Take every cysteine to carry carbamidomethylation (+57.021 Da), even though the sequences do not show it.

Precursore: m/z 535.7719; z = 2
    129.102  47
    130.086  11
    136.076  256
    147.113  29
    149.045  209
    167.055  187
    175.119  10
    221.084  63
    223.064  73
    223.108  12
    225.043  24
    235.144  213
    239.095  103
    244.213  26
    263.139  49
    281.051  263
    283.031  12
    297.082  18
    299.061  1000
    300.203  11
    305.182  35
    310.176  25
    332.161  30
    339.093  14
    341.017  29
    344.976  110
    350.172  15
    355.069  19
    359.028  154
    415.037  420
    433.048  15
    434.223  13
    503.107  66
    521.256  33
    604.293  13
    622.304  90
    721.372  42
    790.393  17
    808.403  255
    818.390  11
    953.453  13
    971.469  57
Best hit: VYSVTSEGTK
Assignment confidence: 99%
Modifications: none
Formula: C46H75N11O18
Monoisotopic mass: 1069.5292 Da
Error: +0.1 ppm
Intensity explained: 30%
Bond coverage: 8 of 9
Protein: VWFA domain-containing protein (EHI_081290, C4M5B4)
Protein positions: 144-153
Taxon: Entamoeba histolytica
Observed mass: 1069.529 Da
Fragment matches: y1-H2O (129.102), y1-NH3 (130.086), Y immonium (136.076), y1 (147.113), a2 (235.144), b2 (263.139), y3 (305.182), b3-H2O (332.161), b3 (350.172), y4 (434.223), y5 (521.256), y6-H2O (604.293), y6 (622.304), y7 (721.372), y8-H2O (790.393), y8 (808.403), y9-H2O (953.453), y9 (971.469)

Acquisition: Species: Entamoeba histolytica HM-1:IMSS. The sample: strain: HM-1:IMSS; material: trophozoites; genotype: HA-EhRacM overexpression; treatment: DSP crosslinking; medium: BIS medium; extract: anti-HA co-immunoprecipitation eluate. The digestion used trypsin. Acquisition was done on Orbitrap Fusion Lumos.